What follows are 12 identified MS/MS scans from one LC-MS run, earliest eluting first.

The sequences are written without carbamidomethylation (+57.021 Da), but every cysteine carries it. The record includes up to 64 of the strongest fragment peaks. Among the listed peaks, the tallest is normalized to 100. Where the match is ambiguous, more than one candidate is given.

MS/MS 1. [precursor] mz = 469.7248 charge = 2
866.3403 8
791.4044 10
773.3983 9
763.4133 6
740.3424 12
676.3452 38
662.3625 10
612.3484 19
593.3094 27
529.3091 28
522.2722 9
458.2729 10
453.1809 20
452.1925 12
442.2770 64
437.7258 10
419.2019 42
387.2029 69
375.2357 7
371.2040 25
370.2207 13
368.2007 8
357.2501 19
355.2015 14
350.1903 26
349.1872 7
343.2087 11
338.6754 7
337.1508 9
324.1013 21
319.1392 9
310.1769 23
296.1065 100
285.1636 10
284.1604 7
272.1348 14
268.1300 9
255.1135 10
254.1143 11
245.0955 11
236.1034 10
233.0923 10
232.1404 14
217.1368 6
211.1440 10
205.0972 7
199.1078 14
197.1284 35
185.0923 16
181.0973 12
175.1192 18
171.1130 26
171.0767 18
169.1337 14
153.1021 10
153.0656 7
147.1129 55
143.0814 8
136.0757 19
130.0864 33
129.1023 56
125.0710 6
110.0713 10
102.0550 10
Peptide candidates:
1) TPM[+15.9949]AM[+15.9949]LSR (0.90)
Modified residues: oxidation on M3 and oxidation on M5
From protein: Gephyrin (BmGphn, A0A2Z6BY24)
Explained peaks: y1 +R 175.1192, y3 +LS 375.2357, y4 +M[+15.9949] 522.2722, y5 +A 593.3094, y6 +M[+15.9949] 740.3424, y7^2+ +P 419.2019, b2 +TP 199.1078, y4-64 458.2729, y5-64 529.3091, y6-64 676.3452, y7-64 773.3983, y7-64^2+ 387.2029, b2-18 181.0973, a2 171.1130, prec-64^2+ 437.7258

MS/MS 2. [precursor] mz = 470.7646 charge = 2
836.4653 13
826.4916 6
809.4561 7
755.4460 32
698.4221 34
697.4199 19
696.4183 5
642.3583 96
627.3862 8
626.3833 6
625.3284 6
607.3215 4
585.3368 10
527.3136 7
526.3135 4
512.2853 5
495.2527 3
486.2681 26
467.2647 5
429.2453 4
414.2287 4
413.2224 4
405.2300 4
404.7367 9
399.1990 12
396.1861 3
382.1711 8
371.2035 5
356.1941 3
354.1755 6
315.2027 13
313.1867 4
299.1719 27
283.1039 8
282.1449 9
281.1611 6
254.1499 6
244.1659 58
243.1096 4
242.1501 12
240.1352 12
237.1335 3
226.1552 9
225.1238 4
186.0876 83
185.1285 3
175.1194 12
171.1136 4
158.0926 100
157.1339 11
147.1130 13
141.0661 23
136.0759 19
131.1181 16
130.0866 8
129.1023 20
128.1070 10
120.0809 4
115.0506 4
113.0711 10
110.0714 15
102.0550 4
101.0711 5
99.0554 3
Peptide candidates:
1) NAIGVGNAPK (0.99)
Modified residues: none
From protein: Peroxisomal multifunctional enzyme type 2 (101745499, A0A8R2AN00)
Explained peaks: y1 +K 147.1130, y2 +P 244.1659, y3 +A 315.2027, y4 +N 429.2453, y5 +G 486.2681, y6 +V 585.3368, y7 +G 642.3583, y8 +I 755.4460, b2 +NA 186.0876, b3 +I 299.1719, b4 +G 356.1941, b6 +VG 512.2853, y1-18 129.1023, y1-17 130.0866, y2-18 226.1552, y7-17 625.3284, y9-17 809.4561, y9-17^2+ 405.2300, b3-18 281.1611, b3-17 282.1449, b6-17 495.2527, a2 158.0926, AI-28 internal 157.1339, IG internal 171.1136, AI internal 185.1285, AIG internal 242.1501, GNA internal 243.1096

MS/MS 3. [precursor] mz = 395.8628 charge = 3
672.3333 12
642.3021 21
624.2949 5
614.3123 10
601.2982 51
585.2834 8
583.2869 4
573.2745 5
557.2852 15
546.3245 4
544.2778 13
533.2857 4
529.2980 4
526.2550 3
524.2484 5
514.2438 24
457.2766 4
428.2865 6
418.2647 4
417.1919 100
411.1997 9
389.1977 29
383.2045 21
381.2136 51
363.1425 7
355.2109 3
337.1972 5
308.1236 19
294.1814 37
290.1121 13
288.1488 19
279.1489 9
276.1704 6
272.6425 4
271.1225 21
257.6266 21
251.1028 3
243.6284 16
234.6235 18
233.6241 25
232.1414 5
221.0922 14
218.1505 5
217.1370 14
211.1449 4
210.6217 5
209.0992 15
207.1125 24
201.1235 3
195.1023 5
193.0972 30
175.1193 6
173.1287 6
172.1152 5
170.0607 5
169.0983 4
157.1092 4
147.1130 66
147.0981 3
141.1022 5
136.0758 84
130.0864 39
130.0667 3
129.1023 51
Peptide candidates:
1) MREPAGYSFK (0.99)
Modified residues: none
Explained peaks: y1 +K 147.1130, y2 +F 294.1814, y3 +S 381.2136, y4 +Y 544.2778, y4^2+ 272.6425, y5 +G 601.2982, y6 +A 672.3333, b2 +MR 288.1488, b3 +E 417.1919, b3^2+ 209.0992, b4 +P 514.2438, b4^2+ 257.6266, b5 +A 585.2834, b6 +G 642.3021, y1-18 129.1023, y1-17 130.0864, y2-18 276.1704, y5-18 583.2869, b2-17 271.1225, b6-18 624.2949, a3 389.1977, a5 557.2852, a6 614.3123, PA-28 internal 141.1022, PA internal 169.0983, GY-28 internal 193.0972, GY internal 221.0922, YS internal 251.1028, GYS-18 internal 290.1121, GYS internal 308.1236, REP internal 383.2045, Y immonium 136.0758

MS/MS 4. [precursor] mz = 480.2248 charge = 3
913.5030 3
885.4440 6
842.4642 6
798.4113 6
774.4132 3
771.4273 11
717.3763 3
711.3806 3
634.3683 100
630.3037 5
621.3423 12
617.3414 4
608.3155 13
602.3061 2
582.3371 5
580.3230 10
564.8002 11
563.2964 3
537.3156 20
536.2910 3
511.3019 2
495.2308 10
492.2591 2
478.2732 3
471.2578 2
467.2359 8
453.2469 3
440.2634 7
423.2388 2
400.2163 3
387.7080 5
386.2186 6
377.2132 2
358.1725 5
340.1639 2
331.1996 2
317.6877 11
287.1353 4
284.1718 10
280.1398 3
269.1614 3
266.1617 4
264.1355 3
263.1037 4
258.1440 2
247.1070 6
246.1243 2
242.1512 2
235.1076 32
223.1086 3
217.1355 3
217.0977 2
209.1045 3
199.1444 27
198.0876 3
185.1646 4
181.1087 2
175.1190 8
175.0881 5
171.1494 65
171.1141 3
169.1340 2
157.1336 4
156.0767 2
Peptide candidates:
1) DFQYSSEANIHK (0.90)
Modified residues: none
Explained peaks: y2 +HK 284.1718, y4 +NI 511.3019, y5 +A 582.3371, y6 +E 711.3806, y7 +S 798.4113, y8 +S 885.4440, b2 +DF 263.1037, y2-18 266.1617, a2 235.1076
Probable co-eluting peptide: VVLGSAAAHPPPPAR (3+), giving y1 175.1190, b2 199.1444, y4 440.2634, y5 537.3156, y6 634.3683, y7 771.4273, y8 842.4642, y9 913.5030

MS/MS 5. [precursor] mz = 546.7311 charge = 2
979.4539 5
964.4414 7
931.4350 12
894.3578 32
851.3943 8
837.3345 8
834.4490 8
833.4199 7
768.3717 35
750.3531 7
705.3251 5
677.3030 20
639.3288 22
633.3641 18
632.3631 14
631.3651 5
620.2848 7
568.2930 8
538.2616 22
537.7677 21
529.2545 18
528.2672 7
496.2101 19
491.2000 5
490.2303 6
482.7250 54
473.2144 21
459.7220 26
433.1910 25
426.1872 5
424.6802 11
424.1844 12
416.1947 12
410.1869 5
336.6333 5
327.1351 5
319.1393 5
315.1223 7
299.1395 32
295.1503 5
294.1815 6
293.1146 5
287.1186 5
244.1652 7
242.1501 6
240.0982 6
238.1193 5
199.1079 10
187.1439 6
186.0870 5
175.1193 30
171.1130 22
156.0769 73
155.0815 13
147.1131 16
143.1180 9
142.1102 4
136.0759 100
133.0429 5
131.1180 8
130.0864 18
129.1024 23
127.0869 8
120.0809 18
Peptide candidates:
1) TPGCGFGPYH (0.99)
Modified residues: only the fixed ones
From protein: Chorion early B (BmCho-98, H9JJM0)
Explained peaks: y1 +H 156.0769, y2 +Y 319.1393, y3 +P 416.1947, y4 +G 473.2144, y5 +F 620.2848, y6 +G 677.3030, y7 +C 837.3345, y8 +G 894.3578, y9^2+ +P 496.2101, b2 +TP 199.1079, b3-18 238.1193, a2 171.1130, F immonium 120.0809, C(cam) immonium 133.0429, Y immonium 136.0759

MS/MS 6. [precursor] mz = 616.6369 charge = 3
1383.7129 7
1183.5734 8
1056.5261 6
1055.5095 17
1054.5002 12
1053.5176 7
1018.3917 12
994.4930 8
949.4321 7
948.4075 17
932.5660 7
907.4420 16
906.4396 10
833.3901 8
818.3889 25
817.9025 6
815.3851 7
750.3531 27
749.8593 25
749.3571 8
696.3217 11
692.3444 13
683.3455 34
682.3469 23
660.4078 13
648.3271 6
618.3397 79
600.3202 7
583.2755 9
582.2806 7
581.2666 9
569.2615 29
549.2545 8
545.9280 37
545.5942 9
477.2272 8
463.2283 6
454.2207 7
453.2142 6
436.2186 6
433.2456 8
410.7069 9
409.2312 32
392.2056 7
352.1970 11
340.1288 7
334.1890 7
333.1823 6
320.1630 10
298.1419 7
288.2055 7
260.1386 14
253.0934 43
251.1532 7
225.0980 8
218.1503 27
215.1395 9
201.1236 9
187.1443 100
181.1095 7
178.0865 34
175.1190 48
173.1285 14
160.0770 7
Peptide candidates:
1) TIHDSLQFSHLCPHR (0.99)
Modified residues: only the fixed ones
From protein: Gephyrin (BmGphn, A0A2Z6BY24)
Explained peaks: y1 +R 175.1190, y3 +PH 409.2312, y4 +C 569.2615, y5 +L 682.3469, y7 +SH 906.4396, b2 +TI 215.1395, b3 +H 352.1970, y3-17 392.2056, y9-18^2+ 582.2806, b3-18 334.1890, b8-17^2+ 463.2283, a2 187.1443, HDS internal 340.1288

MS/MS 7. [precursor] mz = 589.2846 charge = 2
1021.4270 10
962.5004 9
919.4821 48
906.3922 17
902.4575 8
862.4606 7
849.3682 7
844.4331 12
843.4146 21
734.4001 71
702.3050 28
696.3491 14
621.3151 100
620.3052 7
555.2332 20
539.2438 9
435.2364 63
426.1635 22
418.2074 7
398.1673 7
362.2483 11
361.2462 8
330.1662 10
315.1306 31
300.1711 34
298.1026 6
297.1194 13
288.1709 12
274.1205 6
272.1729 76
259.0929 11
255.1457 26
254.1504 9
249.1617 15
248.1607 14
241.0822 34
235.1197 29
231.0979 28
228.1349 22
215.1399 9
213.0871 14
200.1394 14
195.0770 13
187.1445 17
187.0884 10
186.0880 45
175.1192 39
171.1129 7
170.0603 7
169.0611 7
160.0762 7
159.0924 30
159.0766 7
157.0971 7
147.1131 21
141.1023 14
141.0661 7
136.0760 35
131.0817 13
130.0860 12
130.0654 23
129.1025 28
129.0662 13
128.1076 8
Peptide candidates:
1) EEGQLWYPR (0.99)
Modified residues: none
From protein: Brain tumor protein (A0A8R2R2J8)
Explained peaks: y1 +R 175.1192, y2 +P 272.1729, y3 +Y 435.2364, y4 +W 621.3151, y5 +L 734.4001, y6 +Q 862.4606, y7 +G 919.4821, b2 +EE 259.0929, y2-17 255.1457, y3-17 418.2074, y7-17 902.4575, b2-18 241.0822, b3-18 298.1026, b4-18 426.1635, b5-18 539.2438, a2 231.0979, GQ internal 186.0880, EGQ-18 internal 297.1194, LW internal 300.1711, EGQ internal 315.1306, Y immonium 136.0760, W immonium 159.0924

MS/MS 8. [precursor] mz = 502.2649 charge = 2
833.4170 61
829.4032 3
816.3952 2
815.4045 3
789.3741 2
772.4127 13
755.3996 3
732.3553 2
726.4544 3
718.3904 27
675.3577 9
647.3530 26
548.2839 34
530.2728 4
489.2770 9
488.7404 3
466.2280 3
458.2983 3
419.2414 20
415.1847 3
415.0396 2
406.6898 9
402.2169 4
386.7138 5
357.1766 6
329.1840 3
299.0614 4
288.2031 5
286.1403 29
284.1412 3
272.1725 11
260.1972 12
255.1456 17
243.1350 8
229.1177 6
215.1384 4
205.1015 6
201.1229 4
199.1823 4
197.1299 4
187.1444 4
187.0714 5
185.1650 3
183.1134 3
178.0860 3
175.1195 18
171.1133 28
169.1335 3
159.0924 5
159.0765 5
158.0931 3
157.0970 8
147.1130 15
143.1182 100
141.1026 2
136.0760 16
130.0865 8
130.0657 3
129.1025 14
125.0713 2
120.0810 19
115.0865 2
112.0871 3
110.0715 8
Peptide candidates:
1) GIDAVEFPR (0.99)
Modified residues: none
Explained peaks: y1 +R 175.1195, y2 +P 272.1725, y3 +F 419.2414, y4 +E 548.2839, y5 +V 647.3530, y6 +A 718.3904, y7 +D 833.4170, b2 +GI 171.1133, b3 +D 286.1403, b4 +A 357.1766, b7 +VEF 732.3553, b8 +P 829.4032, y1-17 158.0931, y2-17 255.1456, y3-17 402.2169, y4-18 530.2728, y7-18 815.4045, y7-17 816.3952, a2 143.1182, a4 329.1840, DA-28 internal 159.0765, DA internal 187.0714, ID-28 internal 201.1229, ID internal 229.1177, DAVE internal 415.1847, R-17 immonium 112.0871, F immonium 120.0810

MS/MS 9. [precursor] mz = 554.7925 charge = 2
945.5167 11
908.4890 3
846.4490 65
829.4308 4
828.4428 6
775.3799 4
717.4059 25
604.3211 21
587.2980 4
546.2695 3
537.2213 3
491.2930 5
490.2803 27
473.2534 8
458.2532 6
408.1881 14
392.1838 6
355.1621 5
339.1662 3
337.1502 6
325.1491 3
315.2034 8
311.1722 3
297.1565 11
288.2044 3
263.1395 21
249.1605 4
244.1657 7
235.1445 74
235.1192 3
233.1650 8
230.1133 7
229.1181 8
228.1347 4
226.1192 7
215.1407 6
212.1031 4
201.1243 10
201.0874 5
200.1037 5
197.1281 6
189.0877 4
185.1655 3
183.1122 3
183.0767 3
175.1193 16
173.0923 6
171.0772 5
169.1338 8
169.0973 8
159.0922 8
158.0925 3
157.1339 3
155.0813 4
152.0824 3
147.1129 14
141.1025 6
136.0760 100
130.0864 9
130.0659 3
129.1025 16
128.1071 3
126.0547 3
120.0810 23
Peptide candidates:
1) YVELNPAFR (0.99)
Modified residues: none
From protein: Nudix hydrolase domain-containing protein (A0A8R2AH93)
Explained peaks: y1 +R 175.1193, y4 +PAF 490.2803, y5 +N 604.3211, y6 +L 717.4059, y7 +E 846.4490, y8 +V 945.5167, b2 +YV 263.1395, b3 +E 392.1838, y1-17 158.0925, y5-17 587.2980, y7-18 828.4428, a2 235.1445, PA-28 internal 141.1025, PA internal 169.0973, VE-28 internal 201.1243, NP internal 212.1031, LN internal 228.1347, VE internal 229.1181, F immonium 120.0810, Y immonium 136.0760

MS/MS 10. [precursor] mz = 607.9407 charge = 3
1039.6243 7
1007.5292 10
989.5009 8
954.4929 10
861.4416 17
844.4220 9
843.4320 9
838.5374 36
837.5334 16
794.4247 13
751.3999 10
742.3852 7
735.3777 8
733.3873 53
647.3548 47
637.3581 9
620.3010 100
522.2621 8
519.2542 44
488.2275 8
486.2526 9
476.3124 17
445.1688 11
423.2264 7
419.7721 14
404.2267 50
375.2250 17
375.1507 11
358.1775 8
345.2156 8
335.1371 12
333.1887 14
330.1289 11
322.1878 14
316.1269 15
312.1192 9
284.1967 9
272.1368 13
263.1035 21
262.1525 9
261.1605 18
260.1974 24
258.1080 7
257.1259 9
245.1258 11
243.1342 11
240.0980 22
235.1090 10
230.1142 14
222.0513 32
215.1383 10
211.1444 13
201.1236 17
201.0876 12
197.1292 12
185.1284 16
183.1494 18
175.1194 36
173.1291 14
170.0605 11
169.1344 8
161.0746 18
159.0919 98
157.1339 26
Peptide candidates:
1) GMWEEAEQQLTDAASR (0.99)
Modified residues: none
From protein: Coatomer subunit epsilon (COPE, D2Y4R6)
Explained peaks: y1 +R 175.1194, y2 +S 262.1525, y3 +A 333.1887, y4 +A 404.2267, y5 +D 519.2542, y6 +T 620.3010, y7 +L 733.3873, y8 +Q 861.4416, y9 +Q 989.5009, b3 +GMW 375.1507, y2-17 245.1258, y8-18 843.4320, y8-17 844.4220, y9-18^2+ 486.2526, a2 161.0746, LT-18 internal 197.1292, EA internal 201.0876, LT internal 215.1383, AAS internal 230.1142, EQ-18 internal 240.0980, QQ internal 257.1259, EQ internal 258.1080, EEA-18 internal 312.1192, EEA internal 330.1289, W immonium 159.0919

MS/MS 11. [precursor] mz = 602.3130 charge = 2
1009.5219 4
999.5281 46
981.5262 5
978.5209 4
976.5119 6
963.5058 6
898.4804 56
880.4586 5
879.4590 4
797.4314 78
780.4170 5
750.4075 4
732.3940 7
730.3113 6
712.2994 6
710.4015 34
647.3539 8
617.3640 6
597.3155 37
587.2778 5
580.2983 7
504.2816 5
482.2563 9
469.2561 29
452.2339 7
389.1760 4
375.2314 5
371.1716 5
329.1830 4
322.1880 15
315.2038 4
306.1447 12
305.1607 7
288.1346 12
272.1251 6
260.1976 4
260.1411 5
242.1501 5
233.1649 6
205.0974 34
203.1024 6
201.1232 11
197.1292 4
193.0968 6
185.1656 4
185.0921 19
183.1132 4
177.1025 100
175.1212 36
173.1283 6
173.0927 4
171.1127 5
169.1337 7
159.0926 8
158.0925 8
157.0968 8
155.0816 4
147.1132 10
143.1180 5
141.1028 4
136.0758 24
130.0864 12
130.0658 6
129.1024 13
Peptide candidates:
1) GFTTSLQFFR (0.99)
Modified residues: none
From protein: Phospholipid/glycerol acyltransferase domain-containing protein (A0A8R1WKN9)
Explained peaks: y1 +R 175.1212, y2 +F 322.1880, y3 +F 469.2561, y4 +Q 597.3155, y5 +L 710.4015, y6 +S 797.4314, y7 +T 898.4804, y8 +T 999.5281, b2 +GF 205.0974, b3 +T 306.1447, y1-17 158.0925, y2-17 305.1607, y3-17 452.2339, y8-18 981.5262, b3-18 288.1346, a2 177.1025, SL-28 internal 173.1283, SL-18 internal 183.1132, TT-18 internal 185.0921, SL internal 201.1232, TT internal 203.1024, LQ internal 242.1501, SLQ internal 329.1830

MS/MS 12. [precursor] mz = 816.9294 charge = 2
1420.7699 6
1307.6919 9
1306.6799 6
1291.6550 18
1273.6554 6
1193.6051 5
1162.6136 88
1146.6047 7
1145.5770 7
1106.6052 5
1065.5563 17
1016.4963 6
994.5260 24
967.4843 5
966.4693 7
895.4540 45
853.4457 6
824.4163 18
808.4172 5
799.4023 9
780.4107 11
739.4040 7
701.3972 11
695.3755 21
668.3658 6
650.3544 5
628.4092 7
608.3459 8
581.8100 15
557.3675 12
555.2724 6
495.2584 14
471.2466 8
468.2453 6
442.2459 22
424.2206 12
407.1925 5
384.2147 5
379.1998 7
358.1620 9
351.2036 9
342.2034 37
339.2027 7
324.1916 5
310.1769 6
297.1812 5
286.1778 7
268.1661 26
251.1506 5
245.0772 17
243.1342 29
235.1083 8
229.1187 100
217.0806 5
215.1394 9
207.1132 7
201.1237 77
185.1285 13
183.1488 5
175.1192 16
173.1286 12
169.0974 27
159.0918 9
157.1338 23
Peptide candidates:
1) DLIEPAVAESLANYK (0.99)
Modified residues: none
Explained peaks: y2 +YK 310.1769, y3 +N 424.2206, y4 +A 495.2584, y5 +L 608.3459, y6 +S 695.3755, y7 +E 824.4163, y8 +A 895.4540, y9 +V 994.5260, y10 +A 1065.5563, y11 +P 1162.6136, y11^2+ 581.8100, y12 +E 1291.6550, b2 +DL 229.1187, b3 +I 342.2034, b4 +E 471.2466, y3-17 407.1925, y11-17 1145.5770, y12-18 1273.6554, b3-18 324.1916, a2 201.1237, prec-17^2+ 808.4172, LA-28 internal 157.1338, PA internal 169.0974, LA internal 185.1285, IE-28 internal 215.1394, ES internal 217.0806, IE internal 243.1342, PAV internal 268.1661, PAVA internal 339.2027, PAVAE internal 468.2453
Probable co-eluting peptide: DELECNMLAPSLLK (2+), giving b2 245.0772, b3 358.1620, y5 557.3675, y6 628.4092, y10 1146.6047

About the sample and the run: The specimen is from Bombyx mori. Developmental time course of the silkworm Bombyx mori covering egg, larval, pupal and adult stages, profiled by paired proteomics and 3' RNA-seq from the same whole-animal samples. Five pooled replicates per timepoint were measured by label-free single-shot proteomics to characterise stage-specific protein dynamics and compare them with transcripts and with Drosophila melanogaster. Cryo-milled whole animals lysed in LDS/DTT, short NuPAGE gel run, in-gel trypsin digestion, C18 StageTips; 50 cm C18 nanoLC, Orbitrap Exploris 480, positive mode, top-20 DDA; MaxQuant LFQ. The sample: material: whole animal; time: egg, freshly laid (white); stage: egg. Cleavage enzyme: trypsin. Fragmentation: HCD; instrument: Orbitrap Exploris 480.